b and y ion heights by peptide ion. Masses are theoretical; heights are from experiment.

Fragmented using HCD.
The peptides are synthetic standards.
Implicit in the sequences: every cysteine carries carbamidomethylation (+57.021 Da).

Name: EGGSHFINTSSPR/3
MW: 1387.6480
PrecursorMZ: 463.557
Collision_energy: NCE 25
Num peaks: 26
136.5895 80 y2^2
175.1190 106 y1
180.1055 37 y3^2
187.0713 13 b2
223.6215 32 y4^2
272.1717 390 y2
274.1454 78 y5^2
308.1297 9 b6^2
331.1668 26 y6^2
359.2037 806 y3
421.6932 16 b8^2
446.2358 999 y4
468.1837 22 b5
472.2170 99 b9^2
529.7725 22 y9^2
547.2834 617 y5
573.2885 12 y10^2
601.7993 84 y11^2
615.2521 47 b6
630.3100 158 y12^2
661.3264 382 y6
728.3362 46 b7
774.4105 33 y7
842.3792 39 b8
921.4789 16 y8
943.4268 6 b9

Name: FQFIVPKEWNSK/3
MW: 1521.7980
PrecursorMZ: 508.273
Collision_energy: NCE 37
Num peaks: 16
147.1128 82 y1
234.1448 166 y2
276.1343 486 b2
348.1878 163 y3
396.2060 57 y6^2
423.2027 122 b3
444.7323 511 y7^2
494.2665 76 y8^2
534.2671 297 y4
536.2867 18 b4
624.3428 7 y10^2
663.3097 373 y5
791.4046 222 y6
888.4574 999 y7
987.5258 168 y8
1100.6099 33 y9

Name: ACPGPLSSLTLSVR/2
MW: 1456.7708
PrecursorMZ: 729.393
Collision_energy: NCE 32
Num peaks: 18
175.1190 69 y1
232.0750 187 b2
274.1874 16 y2
361.2194 41 y3
386.1493 16 b4
474.3035 28 y4
536.8217 292 y10^2
565.3324 57 y11^2
575.3511 107 y5
613.8588 999 y12^2
688.4352 84 y6
693.8741 46 y13^2
775.4672 233 y7
862.4993 436 y8
975.5833 90 y9
1072.6361 236 y10
1129.6576 230 y11
1226.7103 603 y12

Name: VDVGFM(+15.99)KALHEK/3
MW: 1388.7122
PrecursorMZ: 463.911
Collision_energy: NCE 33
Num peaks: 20
147.1128 450 y1
207.1108 24 y3^2
215.1026 601 b2
276.1554 220 y2
299.1714 26 y5^2
314.1711 26 b3
363.2189 48 y6^2
371.1925 41 b4
413.2143 260 y3
436.7366 185 y7^2
489.2599 51 b9^2
510.2708 191 y8^2
526.2984 169 y4
538.7815 943 y9^2
588.3157 875 y10^2
597.3355 288 y5
645.8292 999 y11^2
725.4304 215 y6
872.4658 111 y7
1076.5558 78 y9

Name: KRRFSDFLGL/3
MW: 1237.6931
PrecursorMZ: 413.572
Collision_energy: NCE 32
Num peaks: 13
132.1019 211 y1
189.1234 138 y2
221.1559 5 b3^2
285.2033 2 b2
294.6901 3 b4^2
338.2061 11 b5^2
395.7196 999 b6^2
441.3045 4 b3
469.2538 228 b7^2
525.7958 86 b8^2
554.3065 212 b9^2
790.4318 7 b6
937.5002 14 b7

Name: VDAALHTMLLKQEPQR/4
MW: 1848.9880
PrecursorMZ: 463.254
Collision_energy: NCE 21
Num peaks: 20
175.1190 5 y1
215.1026 167 b2
286.1397 10 b3
304.1635 17 b6^2
393.2169 10 y6^2
400.2303 36 y3
449.7589 8 y7^2
460.9187 37 y11^3
498.6134 47 y12^3
506.3009 7 y8^2
522.2925 97 y13^3
529.2729 24 y4
545.9715 719 y14^3
571.8212 11 y9^2
584.3138 999 y15^3
622.3450 51 y10^2
657.3315 39 y5
690.8745 60 y11^2
747.4165 26 y12^2
782.9351 25 y13^2

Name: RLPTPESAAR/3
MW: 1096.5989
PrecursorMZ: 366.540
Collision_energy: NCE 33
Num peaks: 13
175.1190 451 y1
234.6501 11 b4^2
246.1561 129 y2
270.1924 999 b2
315.6639 147 y6^2
317.1932 150 y3
367.2452 18 b3
404.2252 856 y4
468.2929 625 b4
533.2678 461 y5
630.3206 367 y6
694.3882 31 b6
731.3682 13 y7